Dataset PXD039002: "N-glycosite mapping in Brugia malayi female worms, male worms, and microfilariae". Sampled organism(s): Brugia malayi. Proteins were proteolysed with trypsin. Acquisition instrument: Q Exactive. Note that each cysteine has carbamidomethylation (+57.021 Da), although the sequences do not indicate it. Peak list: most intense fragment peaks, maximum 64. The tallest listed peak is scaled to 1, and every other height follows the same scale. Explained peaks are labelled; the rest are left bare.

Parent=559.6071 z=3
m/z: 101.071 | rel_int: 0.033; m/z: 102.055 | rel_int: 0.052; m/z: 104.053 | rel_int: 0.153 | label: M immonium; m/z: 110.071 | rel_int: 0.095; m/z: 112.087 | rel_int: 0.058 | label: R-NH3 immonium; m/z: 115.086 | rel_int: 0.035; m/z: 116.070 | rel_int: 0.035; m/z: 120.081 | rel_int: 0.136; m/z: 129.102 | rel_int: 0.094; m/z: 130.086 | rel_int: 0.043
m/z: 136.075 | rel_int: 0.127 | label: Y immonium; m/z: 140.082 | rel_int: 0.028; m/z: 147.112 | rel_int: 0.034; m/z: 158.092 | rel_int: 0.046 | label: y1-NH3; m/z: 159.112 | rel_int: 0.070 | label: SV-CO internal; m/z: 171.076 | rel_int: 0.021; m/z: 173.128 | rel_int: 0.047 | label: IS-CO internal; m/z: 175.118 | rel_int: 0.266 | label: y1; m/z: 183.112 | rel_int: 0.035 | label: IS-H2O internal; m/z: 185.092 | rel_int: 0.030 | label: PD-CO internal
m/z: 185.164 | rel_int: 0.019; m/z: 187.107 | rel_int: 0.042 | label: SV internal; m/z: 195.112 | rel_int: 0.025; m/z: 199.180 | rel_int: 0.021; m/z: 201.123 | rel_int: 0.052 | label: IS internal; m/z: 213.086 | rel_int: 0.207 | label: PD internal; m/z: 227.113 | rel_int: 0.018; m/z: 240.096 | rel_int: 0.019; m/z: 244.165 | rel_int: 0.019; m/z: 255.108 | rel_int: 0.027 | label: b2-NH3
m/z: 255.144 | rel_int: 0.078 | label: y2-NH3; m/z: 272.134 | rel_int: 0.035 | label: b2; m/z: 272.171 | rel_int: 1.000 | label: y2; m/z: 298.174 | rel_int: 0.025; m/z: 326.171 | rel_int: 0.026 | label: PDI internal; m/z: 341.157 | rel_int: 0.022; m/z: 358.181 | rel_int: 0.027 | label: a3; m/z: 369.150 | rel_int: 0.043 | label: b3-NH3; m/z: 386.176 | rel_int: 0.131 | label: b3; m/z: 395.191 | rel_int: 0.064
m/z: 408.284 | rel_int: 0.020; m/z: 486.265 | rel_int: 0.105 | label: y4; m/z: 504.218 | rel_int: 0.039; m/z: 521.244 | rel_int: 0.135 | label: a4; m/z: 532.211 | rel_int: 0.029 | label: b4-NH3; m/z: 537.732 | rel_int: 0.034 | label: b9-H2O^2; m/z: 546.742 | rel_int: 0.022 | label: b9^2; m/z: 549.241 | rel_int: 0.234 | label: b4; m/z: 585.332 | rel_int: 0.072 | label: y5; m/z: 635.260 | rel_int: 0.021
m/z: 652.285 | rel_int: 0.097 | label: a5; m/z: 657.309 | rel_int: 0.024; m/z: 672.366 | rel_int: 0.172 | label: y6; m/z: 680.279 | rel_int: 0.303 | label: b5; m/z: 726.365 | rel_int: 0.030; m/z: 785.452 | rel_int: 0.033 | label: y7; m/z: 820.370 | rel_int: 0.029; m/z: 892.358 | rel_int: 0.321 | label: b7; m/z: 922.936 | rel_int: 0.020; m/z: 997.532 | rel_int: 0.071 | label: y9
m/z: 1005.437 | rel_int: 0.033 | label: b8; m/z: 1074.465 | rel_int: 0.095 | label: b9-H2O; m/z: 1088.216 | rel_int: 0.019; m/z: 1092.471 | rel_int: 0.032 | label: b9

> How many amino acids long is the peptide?
Length: 14 residues.

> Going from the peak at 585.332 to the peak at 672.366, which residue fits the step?
The peaks are 87.034 apart, matching serine (S) with residue mass 87.032.

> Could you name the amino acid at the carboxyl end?
Arginine, written R.

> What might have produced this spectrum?
RDNYMPDISVVDPR
How sure: almost certain, 99%

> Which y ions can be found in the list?
y1, y2, y4, y5, y6, y7 and y9.

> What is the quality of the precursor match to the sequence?
Error in ppm: +0.4 (calculated m/z 559.6069).